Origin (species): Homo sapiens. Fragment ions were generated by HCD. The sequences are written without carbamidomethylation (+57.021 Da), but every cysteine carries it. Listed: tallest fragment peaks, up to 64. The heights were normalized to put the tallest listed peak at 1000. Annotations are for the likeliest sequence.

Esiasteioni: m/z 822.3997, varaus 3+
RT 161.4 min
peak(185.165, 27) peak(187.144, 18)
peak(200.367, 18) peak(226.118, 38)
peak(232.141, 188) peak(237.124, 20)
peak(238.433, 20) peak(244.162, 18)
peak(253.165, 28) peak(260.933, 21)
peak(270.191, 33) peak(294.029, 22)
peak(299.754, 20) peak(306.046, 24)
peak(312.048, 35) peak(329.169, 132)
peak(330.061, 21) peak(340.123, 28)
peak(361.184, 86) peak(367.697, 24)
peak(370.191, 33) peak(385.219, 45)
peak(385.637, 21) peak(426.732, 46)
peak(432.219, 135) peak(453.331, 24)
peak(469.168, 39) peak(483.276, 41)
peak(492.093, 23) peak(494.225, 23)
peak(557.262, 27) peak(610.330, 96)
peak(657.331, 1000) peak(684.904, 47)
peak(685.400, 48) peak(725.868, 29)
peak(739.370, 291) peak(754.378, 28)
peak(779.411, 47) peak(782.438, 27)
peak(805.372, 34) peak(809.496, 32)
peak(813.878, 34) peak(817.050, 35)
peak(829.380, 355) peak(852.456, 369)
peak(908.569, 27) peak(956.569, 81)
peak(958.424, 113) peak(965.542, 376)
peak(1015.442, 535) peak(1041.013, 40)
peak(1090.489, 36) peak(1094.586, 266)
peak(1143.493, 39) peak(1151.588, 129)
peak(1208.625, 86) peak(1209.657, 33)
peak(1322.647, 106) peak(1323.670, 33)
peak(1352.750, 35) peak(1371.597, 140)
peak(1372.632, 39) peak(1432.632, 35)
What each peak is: 232.141 [y2], 361.184 [y3], 432.219 [y4], 657.331 [y6], 329.169 [y6 2+], 829.380 [y8], 958.424 [y9], 1015.442 [y10], 1143.493 [y11], 1371.597 [y14], 270.191 [b2], 385.219 [b3], 610.330 [b5], 739.370 [b6], 370.191 [b6 2+], 852.456 [b7], 426.732 [b7 2+], 965.542 [b8], 483.276 [b8 2+], 1094.586 [b9], 1151.588 [b10], 1208.625 [b11], 1322.647 [b12], 725.868 [b13 2+], 754.378 [b14 2+], 253.165 [b2-NH3], 226.118 [internal PQ]
Possible identities:
- LRDPQELLEGGNQGEGDPQAEGR [near certain]
Chemical formula: C100H161N33O40; Calculated monoisotopic mass: 2464.1579 Da; Explained intensity: 81%; Bonds covered: 17 of 22; Protein: Protein phosphatase 1F (PPM1F, P49593); Residues: 413-435; Protein's organism: Homo sapiens; Precursor neutral mass: 2464.177 Da; Order not shown by the fragments: L1-R2, P4-Q5, G16-D17, P18-Q19, G22-R23